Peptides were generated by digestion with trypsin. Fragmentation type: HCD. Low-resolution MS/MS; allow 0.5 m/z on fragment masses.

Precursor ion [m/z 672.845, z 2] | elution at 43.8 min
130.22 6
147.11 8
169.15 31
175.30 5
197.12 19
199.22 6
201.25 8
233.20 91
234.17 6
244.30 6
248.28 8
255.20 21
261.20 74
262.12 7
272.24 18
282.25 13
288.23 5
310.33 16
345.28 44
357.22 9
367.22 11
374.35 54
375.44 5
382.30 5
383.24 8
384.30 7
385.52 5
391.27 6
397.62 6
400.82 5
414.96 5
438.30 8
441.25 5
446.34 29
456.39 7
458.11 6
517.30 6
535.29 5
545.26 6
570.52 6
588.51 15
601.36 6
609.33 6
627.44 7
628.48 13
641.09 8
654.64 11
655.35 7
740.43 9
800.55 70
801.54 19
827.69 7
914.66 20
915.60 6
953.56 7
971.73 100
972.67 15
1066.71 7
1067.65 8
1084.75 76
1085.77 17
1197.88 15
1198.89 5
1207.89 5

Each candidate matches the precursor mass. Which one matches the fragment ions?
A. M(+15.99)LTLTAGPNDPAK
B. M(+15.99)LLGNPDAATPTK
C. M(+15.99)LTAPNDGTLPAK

Candidate B. Compare the matched b and y ions: 9 for A, 16 for B and 6 for C.

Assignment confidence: confident, 99%
Peak labels:
m/z 130.22: y1-NH3+
m/z 147.11: y1+
m/z 233.20: a2+
m/z 248.28: y2+
m/z 261.20: b2+
m/z 345.28: y3+
m/z 374.35: b3+
m/z 375.44: b3+ 13C
m/z 400.82: y8++
m/z 446.34: y4+
m/z 458.11: y9++
m/z 545.26: b5+
m/z 570.52: y6-H2O+
m/z 588.51: y6+
m/z 740.43: b7-NH3+
m/z 800.55: y8+
m/z 801.54: y8+ 13C
m/z 914.66: y9+
m/z 915.60: y9+ 13C
m/z 953.56: y10-H2O+
m/z 971.73: y10+
m/z 972.67: y10+ 13C
m/z 1066.71: y11-H2O+
m/z 1067.65: y11-NH3+
m/z 1084.75: y11+
m/z 1085.77: y11+ 13C
m/z 1197.88: y12+